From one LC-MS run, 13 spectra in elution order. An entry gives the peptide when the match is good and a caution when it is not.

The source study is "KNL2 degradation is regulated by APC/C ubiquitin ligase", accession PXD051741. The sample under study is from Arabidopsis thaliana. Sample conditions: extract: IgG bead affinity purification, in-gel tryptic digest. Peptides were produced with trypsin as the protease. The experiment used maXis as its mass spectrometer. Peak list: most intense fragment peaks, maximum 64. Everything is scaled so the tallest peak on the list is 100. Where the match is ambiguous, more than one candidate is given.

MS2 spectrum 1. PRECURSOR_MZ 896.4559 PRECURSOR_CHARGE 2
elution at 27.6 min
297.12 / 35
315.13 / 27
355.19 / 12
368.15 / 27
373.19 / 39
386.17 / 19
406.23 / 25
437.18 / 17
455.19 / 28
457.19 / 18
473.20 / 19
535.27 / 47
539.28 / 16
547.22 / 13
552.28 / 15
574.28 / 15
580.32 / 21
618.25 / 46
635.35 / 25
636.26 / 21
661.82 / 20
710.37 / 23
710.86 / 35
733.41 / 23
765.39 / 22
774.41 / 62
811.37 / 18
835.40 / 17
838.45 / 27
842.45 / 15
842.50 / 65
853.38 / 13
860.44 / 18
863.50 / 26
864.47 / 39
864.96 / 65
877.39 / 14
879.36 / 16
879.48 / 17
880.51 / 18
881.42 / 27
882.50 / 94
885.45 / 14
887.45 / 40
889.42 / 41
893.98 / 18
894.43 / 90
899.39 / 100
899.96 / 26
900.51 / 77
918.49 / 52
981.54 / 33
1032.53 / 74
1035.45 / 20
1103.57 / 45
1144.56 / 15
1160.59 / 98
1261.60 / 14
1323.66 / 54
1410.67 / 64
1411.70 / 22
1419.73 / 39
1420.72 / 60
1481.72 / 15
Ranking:
1. M[Oxidation]PKPPEDSHLEQIVR, probable, 90%
Peak annotations: 981.54 = y8, 1419.73 = y12, 710.37 = y12^2, 774.41 = y13^2, 373.19 = b3, 811.37 = b7, 1035.45 = b9, 765.39 = y13-18^2, 355.19 = b3-18, 887.45 = p-18^2, 710.86 = y12^2 isotope

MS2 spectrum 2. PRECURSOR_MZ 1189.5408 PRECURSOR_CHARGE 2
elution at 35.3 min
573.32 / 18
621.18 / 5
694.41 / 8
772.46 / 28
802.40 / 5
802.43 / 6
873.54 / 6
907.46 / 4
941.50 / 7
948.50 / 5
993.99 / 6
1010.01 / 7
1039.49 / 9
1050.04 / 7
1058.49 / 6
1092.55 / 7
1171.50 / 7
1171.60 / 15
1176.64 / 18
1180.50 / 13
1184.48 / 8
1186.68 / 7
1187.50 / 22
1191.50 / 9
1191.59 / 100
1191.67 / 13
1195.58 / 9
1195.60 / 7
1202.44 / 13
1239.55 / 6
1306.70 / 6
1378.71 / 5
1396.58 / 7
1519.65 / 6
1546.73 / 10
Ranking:
1. ADDGTDNPDVSDPHQQIPSEIK, uncertain, 60%
Peak annotations: 573.32 = y5, 1176.64 = y10, 1378.71 = y12, 1202.44 = b12

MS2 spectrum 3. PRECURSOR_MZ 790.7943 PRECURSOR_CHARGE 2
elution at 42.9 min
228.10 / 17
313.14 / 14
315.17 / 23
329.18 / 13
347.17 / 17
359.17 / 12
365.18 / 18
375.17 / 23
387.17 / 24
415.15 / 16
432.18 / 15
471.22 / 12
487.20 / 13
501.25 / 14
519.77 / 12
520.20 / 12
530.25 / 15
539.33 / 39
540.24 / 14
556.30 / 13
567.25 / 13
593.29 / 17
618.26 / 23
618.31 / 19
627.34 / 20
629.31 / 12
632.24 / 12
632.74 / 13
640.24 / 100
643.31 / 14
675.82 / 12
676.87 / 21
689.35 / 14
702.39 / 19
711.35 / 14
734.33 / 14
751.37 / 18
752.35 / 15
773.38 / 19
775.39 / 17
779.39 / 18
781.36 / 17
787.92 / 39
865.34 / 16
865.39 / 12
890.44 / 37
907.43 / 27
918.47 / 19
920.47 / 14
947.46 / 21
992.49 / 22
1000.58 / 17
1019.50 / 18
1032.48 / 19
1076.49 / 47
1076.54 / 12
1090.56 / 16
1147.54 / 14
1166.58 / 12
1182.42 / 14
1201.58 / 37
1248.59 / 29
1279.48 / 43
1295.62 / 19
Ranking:
1. WDPDSDMDVDDDR, probable, 90%
Peak annotations: 520.20 = y4, 865.34 = y7, 1182.42 = y10, 1279.48 = y11, 640.24 = y11^2, 387.17 = y3-18

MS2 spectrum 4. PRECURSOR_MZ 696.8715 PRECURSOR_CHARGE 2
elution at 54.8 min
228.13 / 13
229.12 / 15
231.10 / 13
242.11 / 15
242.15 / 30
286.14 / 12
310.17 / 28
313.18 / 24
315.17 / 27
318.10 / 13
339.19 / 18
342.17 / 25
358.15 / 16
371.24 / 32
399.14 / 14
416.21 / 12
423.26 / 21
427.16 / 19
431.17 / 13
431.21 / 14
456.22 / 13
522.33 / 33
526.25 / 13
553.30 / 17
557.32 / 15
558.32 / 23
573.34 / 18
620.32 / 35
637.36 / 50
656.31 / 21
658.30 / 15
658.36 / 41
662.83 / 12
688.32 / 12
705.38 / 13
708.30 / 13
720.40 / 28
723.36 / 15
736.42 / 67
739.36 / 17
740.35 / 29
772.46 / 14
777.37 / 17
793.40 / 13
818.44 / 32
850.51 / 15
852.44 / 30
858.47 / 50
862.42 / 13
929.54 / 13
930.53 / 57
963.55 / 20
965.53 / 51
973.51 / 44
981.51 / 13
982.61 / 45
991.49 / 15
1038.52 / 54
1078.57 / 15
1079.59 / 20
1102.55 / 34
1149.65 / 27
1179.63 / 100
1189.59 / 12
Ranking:
1. NVTDNIVDVIYK, secure, 99%
Peak annotations: 310.17 = y2, 423.26 = y3, 522.33 = y4, 637.36 = y5, 736.42 = y6, 963.55 = y8, 1078.57 = y9, 1179.63 = y10, 315.17 = b3, 620.32 = y5-17, 739.36 = b7-17

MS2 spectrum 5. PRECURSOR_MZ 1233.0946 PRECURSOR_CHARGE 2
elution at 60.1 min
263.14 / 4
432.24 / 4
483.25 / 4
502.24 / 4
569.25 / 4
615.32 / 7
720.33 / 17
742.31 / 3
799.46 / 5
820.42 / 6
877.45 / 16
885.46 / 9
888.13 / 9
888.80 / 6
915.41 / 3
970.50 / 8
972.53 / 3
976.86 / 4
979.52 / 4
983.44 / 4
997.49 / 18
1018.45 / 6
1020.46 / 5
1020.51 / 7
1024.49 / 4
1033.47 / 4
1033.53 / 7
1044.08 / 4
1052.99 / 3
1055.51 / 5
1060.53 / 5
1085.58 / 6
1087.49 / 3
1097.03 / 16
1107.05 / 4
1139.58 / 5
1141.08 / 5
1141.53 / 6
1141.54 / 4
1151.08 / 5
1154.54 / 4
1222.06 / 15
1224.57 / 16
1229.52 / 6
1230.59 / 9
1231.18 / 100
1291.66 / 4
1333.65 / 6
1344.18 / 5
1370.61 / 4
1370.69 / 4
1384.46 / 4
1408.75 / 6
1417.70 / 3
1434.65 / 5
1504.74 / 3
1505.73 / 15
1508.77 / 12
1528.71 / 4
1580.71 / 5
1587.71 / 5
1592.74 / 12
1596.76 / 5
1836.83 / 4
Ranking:
1. HVSDTMLMNASFVFPDNTPLTK, uncertain, 60%
Peak annotations: 885.46 = y8, 915.41 = b8, 1580.71 = b14, 1052.99 = b19^2, 1224.57 = p-17^2

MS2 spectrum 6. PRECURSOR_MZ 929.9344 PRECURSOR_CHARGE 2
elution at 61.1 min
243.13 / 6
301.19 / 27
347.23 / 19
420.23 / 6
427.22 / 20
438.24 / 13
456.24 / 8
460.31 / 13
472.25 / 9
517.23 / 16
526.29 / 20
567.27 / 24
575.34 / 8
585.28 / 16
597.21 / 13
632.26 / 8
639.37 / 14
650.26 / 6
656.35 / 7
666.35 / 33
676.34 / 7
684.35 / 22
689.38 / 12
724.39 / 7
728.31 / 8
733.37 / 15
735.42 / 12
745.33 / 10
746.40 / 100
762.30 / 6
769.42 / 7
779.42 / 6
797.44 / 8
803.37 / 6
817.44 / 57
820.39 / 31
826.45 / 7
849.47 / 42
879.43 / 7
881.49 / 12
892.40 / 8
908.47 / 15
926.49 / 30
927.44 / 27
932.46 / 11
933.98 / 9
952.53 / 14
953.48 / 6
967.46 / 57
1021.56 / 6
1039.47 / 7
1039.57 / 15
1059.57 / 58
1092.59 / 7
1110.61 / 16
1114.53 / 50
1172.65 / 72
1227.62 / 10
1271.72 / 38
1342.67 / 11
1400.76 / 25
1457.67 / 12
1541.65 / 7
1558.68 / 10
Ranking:
1. SSLNDDLFFSNFGNPGK, secure, 99%
Peak annotations: 301.19 = y3, 472.25 = y5, 733.37 = y7, 820.39 = y8, 967.46 = y9, 1114.53 = y10, 1227.62 = y11, 1457.67 = y13, 517.23 = b5, 632.26 = b6, 745.33 = b7, 892.40 = b8, 1039.47 = b9, 1558.68 = b14, 803.37 = y8-17, 728.31 = b7-17, 1541.65 = b14-17
Probable co-eluting peptide: SAPSLEVLELAGNDITVK, 2+, precursor 928.50. Ions: 347.23 = y3, 460.31 = y4, 575.34 = y5, 585.28 = b6, 684.35 = b7, 689.38 = y6, 746.40 = y7, 797.44 = b8, 817.44 = y8, 926.49 = b9, 1039.57 = b10, 1059.57 = y10, 1110.61 = b11, 1172.65 = y11, 1271.72 = y12, 1400.76 = y13

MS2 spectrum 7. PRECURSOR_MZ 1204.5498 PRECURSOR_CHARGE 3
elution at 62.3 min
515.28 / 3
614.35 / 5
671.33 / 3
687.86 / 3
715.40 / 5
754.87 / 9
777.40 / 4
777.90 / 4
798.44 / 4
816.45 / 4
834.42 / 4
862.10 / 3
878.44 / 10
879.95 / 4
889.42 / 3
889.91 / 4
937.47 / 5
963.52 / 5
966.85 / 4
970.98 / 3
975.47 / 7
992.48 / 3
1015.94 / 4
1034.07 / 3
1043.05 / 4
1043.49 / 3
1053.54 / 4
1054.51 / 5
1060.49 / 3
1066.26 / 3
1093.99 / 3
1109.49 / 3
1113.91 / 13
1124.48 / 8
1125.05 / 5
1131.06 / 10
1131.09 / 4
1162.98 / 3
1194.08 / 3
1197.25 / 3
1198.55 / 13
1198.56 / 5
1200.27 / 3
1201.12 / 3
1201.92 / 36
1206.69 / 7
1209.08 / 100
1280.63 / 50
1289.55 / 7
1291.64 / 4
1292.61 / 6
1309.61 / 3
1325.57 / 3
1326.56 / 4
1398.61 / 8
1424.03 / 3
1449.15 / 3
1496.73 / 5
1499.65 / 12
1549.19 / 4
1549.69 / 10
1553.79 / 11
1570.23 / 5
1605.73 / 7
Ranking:
1. ATGATLVTTFADM[Oxidation]EGEETFDPAHLGSADEVVEER, probable, 90%
Peak annotations: 754.87 = y14^2, 1093.99 = y20^2, 1289.55 = y23^2, 1398.61 = y25^2, 1499.65 = y27^2, 1549.19 = y28^2, 1605.73 = y29^2, 515.28 = b6, 614.35 = b7, 715.40 = b8, 816.45 = b9, 963.52 = b10, 798.44 = b9-18, 1198.55 = p-18^3, 1549.69 = y28^2 isotope

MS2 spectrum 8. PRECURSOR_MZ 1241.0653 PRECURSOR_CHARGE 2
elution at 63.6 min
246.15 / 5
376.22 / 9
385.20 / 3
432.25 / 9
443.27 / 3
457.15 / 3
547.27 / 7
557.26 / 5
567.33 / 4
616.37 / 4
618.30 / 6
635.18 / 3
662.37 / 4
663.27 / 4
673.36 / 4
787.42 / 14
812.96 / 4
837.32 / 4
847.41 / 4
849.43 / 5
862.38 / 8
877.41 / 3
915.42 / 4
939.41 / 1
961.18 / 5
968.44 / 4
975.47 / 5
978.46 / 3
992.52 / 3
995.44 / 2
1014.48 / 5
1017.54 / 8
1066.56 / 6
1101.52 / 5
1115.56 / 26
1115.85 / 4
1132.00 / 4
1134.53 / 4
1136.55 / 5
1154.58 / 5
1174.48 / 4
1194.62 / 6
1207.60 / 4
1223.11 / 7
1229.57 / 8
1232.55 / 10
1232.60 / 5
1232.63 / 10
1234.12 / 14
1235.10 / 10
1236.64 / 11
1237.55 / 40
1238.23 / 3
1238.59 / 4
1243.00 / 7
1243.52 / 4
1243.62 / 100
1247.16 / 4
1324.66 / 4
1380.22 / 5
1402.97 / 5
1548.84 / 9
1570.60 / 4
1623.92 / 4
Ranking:
1. NLGNTGNDNLYAQMIEDADGLDK, probable, 90%
Peak annotations: 432.25 = y4, 547.27 = y5, 618.30 = y6, 862.38 = y8, 975.47 = y9, 557.26 = b6, 995.44 = b10-18, 1229.57 = b12-18, 1232.55 = p-17^2

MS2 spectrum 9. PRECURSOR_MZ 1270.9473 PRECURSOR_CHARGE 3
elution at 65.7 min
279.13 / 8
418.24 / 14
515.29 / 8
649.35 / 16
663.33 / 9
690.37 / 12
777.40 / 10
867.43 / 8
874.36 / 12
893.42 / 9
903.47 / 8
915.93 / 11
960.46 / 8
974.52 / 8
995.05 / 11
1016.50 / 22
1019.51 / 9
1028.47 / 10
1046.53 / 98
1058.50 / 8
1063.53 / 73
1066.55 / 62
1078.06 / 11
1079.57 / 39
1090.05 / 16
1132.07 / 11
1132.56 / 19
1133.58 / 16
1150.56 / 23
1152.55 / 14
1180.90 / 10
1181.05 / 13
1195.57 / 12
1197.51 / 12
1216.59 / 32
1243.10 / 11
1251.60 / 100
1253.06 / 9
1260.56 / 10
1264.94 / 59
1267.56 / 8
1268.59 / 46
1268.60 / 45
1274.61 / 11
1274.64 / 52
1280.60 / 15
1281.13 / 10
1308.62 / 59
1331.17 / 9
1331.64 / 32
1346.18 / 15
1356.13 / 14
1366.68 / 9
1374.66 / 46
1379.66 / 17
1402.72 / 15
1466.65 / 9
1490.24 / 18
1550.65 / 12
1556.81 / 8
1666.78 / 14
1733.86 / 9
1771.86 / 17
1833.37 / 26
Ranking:
1. IIAGKPDDTEYEIIEGESESALAAGTSPWMNSSTLK, uncertain, 60%
Peak annotations: 649.35 = y6, 1063.53 = y9, 1150.56 = y10, 1251.60 = y11, 1308.62 = y12, 1379.66 = y13, 1216.59 = b23^2, 1374.66 = b27^2, 960.46 = y19-18^2, 1243.10 = b24-18^2, 1264.94 = p-18^3

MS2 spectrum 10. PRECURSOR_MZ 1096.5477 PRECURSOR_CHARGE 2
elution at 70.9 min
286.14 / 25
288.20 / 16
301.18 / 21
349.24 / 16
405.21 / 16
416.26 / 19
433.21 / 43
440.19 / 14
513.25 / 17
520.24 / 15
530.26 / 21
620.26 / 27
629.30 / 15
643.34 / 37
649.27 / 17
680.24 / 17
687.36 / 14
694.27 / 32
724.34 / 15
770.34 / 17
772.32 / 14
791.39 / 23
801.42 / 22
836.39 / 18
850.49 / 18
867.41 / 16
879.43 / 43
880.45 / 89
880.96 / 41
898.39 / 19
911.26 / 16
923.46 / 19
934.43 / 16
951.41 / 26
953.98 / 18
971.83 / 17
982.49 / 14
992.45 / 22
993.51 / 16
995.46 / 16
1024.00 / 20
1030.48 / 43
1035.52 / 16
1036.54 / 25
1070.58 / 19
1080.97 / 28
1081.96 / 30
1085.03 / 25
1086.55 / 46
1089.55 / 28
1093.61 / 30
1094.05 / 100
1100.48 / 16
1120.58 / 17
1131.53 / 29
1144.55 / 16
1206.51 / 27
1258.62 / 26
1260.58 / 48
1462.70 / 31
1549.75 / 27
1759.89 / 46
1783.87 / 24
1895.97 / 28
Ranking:
1. DLGFPLSGFTC[Carbamidomethyl]DQMLLLHK, probable, 90%
Peak annotations: 1258.62 = y10, 1462.70 = y12, 1549.75 = y13, 1759.89 = y15, 880.45 = y15^2, 953.98 = y16^2, 982.49 = y17^2, 286.14 = b3, 433.21 = b4, 530.26 = b5, 643.34 = b6, 1035.52 = b10

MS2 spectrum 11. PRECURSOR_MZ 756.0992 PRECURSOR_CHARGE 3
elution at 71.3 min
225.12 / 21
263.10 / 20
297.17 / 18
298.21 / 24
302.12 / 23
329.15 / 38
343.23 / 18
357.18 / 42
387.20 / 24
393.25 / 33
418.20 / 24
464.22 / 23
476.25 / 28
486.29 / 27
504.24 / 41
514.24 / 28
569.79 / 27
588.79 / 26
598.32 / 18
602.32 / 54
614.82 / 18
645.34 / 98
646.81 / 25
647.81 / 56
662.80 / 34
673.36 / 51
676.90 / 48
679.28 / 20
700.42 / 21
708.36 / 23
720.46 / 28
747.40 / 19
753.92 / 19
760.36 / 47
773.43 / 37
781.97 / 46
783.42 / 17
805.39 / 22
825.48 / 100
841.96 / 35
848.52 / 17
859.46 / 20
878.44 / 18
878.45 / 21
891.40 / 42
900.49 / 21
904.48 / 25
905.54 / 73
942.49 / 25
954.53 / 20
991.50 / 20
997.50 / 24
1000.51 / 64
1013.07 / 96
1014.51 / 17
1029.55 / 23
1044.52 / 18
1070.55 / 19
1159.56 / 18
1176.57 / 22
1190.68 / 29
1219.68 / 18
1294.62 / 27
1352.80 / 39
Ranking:
1. IQDFISPLPGWIVESLKPVK, probable, 90%
Peak annotations: 343.23 = y3, 1352.80 = y12, 676.90 = y12^2, 781.97 = y14^2, 825.48 = y15^2, 1013.07 = y18^2, 357.18 = b3, 504.24 = b4, 225.12 = b2-17

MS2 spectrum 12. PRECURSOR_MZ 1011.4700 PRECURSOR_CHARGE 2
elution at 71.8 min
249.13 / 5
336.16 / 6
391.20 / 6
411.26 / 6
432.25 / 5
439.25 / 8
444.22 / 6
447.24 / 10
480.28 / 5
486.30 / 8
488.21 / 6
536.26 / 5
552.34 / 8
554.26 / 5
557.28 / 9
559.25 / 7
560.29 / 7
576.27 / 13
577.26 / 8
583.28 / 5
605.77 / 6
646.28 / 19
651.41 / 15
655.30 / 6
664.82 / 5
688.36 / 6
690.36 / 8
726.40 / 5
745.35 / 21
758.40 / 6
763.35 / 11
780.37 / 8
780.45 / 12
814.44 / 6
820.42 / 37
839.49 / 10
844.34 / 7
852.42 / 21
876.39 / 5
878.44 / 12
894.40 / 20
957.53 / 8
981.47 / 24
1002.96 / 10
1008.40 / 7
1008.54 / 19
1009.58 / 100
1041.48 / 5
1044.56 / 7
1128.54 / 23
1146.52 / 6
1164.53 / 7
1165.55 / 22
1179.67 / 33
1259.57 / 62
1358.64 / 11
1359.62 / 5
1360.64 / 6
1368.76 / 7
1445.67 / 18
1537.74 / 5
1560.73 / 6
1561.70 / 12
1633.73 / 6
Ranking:
1. AAFTADSVMFEYLEGGWK, secure, 99%
Peak annotations: 447.24 = y4, 576.27 = y5, 852.42 = y7, 981.47 = y8, 1128.54 = y9, 1259.57 = y10, 1358.64 = y11, 1445.67 = y12, 1560.73 = y13, 391.20 = b4, 577.26 = b6, 763.35 = b8, 894.40 = b9, 1041.48 = b10, 444.22 = b5-18, 559.25 = b6-18, 646.28 = b7-18, 745.35 = b8-18, 876.39 = b9-18, 1002.96 = p-17^2

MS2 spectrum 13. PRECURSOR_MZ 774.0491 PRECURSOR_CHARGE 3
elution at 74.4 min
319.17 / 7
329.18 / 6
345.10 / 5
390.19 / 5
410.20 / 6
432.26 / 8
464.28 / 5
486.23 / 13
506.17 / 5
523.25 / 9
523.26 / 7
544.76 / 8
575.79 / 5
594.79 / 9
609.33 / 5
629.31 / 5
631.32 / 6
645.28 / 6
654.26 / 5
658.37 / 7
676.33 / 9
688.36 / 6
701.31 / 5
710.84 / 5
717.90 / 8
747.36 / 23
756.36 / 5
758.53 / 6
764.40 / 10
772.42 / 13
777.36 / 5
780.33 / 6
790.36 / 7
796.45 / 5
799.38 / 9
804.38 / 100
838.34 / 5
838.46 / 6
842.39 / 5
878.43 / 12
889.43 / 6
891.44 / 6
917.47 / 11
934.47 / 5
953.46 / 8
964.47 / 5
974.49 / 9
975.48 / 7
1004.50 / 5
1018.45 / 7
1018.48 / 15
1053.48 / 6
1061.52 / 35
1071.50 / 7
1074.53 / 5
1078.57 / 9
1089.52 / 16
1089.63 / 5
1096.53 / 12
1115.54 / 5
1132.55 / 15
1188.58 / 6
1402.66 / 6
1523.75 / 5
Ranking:
1. LDLSM[Oxidation]LEAEAVASGLGAEDLGSR, secure, 99%
Peak annotations: 319.17 = y3, 432.26 = y4, 676.33 = y6, 747.36 = y7, 804.38 = y8, 917.47 = y9, 974.49 = y10, 1061.52 = y11, 1132.55 = y12, 889.43 = b8, 1018.48 = b9, 1089.52 = b10, 1188.58 = b11, 1115.54 = y12-17, 1071.50 = b10-18, 329.18 = internal AVAS